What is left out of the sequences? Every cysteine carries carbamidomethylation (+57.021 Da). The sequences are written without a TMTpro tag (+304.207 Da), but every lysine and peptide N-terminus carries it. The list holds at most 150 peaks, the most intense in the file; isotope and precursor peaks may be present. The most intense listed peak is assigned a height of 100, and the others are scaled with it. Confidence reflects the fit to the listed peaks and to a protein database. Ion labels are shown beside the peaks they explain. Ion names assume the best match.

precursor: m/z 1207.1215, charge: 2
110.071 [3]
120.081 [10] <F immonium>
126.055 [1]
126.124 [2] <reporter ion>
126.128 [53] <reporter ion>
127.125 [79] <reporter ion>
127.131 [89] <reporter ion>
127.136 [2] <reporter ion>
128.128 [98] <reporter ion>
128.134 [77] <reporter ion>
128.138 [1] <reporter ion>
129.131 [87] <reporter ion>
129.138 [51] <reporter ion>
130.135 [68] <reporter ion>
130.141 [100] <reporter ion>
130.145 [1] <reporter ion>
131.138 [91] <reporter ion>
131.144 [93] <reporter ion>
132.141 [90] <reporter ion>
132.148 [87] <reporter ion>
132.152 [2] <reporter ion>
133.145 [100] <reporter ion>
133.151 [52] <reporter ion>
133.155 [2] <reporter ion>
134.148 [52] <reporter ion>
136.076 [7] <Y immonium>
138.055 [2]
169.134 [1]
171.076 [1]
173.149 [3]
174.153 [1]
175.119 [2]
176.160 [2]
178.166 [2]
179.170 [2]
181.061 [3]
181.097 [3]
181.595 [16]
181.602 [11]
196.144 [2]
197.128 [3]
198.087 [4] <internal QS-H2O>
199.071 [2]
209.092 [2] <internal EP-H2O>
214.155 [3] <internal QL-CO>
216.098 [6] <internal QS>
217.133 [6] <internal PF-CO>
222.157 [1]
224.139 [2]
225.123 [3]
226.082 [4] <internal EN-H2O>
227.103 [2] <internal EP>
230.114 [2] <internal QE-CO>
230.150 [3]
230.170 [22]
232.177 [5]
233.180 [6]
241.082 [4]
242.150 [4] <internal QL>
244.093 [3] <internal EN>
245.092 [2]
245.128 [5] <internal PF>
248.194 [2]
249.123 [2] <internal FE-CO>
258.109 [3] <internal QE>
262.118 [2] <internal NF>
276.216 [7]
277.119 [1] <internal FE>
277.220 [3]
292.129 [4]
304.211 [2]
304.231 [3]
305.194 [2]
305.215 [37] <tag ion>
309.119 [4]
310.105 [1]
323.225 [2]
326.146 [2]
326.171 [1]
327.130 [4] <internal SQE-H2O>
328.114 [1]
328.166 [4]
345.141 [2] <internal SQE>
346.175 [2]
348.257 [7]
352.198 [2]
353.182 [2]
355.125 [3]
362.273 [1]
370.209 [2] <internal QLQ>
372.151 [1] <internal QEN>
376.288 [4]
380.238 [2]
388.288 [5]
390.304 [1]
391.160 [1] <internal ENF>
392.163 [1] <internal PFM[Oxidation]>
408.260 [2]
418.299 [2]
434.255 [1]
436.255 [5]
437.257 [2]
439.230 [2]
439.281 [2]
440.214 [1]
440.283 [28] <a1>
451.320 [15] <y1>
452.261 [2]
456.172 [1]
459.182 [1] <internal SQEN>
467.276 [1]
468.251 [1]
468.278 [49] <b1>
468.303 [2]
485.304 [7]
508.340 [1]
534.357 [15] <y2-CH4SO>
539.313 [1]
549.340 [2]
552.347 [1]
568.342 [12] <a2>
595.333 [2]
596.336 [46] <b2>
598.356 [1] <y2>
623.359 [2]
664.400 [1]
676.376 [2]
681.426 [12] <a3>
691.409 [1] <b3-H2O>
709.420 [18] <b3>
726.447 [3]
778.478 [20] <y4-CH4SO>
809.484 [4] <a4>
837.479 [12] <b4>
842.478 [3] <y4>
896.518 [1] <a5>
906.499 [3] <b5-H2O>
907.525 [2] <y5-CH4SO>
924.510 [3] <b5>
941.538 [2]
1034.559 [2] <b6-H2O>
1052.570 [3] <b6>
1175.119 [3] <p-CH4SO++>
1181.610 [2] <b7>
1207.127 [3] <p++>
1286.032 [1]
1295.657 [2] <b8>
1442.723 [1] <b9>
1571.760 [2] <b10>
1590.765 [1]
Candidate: YQLQSQENFEPFM[Oxidation]K - 0.99
Theoretical neutral mass: 2412.2281 Da
Precursor mass error: +0.2 ppm
Backbone bonds with an ion: 12 of 13
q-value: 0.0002
Taxon: Mus musculus
Residues the ladder does not order: P11-F12

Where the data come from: Biological source: Mus musculus. Conditions of this sample: material: liver; mixed channels: liver from 8 mouse strains (129S1/SvImJ, A/J, C57BL/6J, CAST/EiJ, NOD/ShiLtJ, NZO/HlLtJ, PWK/PhJ, WSB/EiJ). Proteolytic enzyme: trypsin. Spectra were acquired by HCD fragmentation; the instrument was Orbitrap Eclipse.